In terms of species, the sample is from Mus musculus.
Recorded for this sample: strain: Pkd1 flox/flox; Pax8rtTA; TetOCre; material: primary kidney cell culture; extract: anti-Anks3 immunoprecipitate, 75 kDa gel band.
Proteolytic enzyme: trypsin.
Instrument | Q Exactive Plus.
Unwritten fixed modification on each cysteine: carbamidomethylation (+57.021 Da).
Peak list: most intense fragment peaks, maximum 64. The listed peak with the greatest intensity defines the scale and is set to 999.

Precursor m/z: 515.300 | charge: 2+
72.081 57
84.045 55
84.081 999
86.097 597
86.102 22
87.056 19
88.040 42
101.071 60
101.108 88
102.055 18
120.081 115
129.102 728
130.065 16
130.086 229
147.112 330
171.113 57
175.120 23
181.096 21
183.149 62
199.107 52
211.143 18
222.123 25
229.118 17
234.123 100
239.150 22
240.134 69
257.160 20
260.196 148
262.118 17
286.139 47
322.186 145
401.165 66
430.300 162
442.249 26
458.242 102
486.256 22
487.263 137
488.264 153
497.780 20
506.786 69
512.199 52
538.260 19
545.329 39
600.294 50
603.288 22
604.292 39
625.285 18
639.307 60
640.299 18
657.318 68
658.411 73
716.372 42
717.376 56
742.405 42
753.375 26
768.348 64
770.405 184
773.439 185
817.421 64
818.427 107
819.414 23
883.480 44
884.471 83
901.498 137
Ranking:
1. KQDLDGLIK	99%
Modified residues: none; Molecular formula: C45H80N12O15; Backbone bonds with an ion: 8 of 8; Protein: Sciellin (Scel, Q9EQG3); Position in protein: 321-329; Observed mass: 1028.585 Da; Order not fixed by the main ion series: none
Fragment assignments:
72.081 57 n/a
84.045 55 imm Q-17
84.081 999 imm K-17
86.097 597 imm L/I
86.102 22 n/a
87.056 19 n/a
88.040 42 imm D
101.071 60 imm Q
101.108 88 a1
102.055 18 n/a
120.081 115 n/a
129.102 728 y1-18
130.065 16 n/a
130.086 229 y1-17
147.112 330 y1
171.113 57 GL internal
175.120 23 n/a
181.096 21 n/a
183.149 62 n/a
199.107 52 n/a
211.143 18 n/a
222.123 25 n/a
229.118 17 DL internal
234.123 100 n/a
239.150 22 b2-18
240.134 69 b2-17
257.160 20 b2
260.196 148 y2
262.118 17 n/a
286.139 47 LDG internal
322.186 145 n/a
401.165 66 DLDG internal
430.300 162 y4
442.249 26 b8^2+
458.242 102 n/a
486.256 22 n/a
487.263 137 n/a
488.264 153 n/a
497.780 20 n/a
506.786 69 precursor-17^2+
512.199 52 n/a
538.260 19 n/a
545.329 39 y5
600.294 50 b5
603.288 22 n/a
604.292 39 n/a
625.285 18 n/a
639.307 60 b6-18
640.299 18 b6-17
657.318 68 b6
658.411 73 y6
716.372 42 n/a
717.376 56 n/a
742.405 42 a7
753.375 26 b7-17
768.348 64 n/a
770.405 184 b7
773.439 185 y7
817.421 64 n/a
818.427 107 n/a
819.414 23 n/a
883.480 44 b8
884.471 83 y8-17
901.498 137 y8